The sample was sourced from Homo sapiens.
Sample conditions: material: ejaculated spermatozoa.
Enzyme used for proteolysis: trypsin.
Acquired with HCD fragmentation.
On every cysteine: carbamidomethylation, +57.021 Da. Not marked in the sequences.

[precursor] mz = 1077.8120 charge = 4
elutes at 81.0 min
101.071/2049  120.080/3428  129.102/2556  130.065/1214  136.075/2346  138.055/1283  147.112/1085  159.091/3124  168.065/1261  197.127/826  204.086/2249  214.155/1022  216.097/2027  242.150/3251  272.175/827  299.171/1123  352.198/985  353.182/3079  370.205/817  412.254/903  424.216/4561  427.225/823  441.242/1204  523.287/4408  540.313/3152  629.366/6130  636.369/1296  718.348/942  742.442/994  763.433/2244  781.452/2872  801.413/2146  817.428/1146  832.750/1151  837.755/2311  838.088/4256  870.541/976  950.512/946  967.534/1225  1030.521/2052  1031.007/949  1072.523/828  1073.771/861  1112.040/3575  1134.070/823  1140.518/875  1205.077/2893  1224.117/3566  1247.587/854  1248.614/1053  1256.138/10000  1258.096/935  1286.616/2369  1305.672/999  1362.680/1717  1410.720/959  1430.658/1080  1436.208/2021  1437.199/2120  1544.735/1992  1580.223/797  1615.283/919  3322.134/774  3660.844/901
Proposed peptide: QLQAVLQWIAASQFNVPM[+15.9949]LYFMGDKDGQLEKLPQVSAK [tentative, 60%] / QLQAVLQWIAASQFNVPMLYFM[+15.9949]GDKDGQLEKLPQVSAK [speculative, 25%]
Same sequence; the site is what is uncertain.
Observed mass: 4307.219 Da
Labelled peaks (best match):
147.112 → y1 +K
629.366 → y6
742.442 → y7 +L
870.541 → y8 +K
1134.070 → y20++
1256.138 → y22++ +PM[+15.9949]
837.755 → y22+++
1305.672 → y23++ +V
1362.680 → y24++ +N
1436.208 → y25++ +F
242.150 → b2 +QL
370.205 → b3 +Q
441.242 → b4 +A
540.313 → b5 +V
781.452 → b7 +LQ
967.534 → b8 +W
129.102 → y1-H2O
352.198 → b3-H2O
353.182 → b3-NH3
424.216 → b4-NH3
523.287 → b5-NH3
636.369 → b6-NH3
763.433 → b7-H2O
950.512 → b8-NH3
101.071 → a1
214.155 → a2
197.127 → int VP
216.097 → int SQ
299.171 → int QAV
412.254 → int LQAV
120.080 → imm F
136.075 → imm Y
159.091 → imm W
838.088 → y22+++ isotope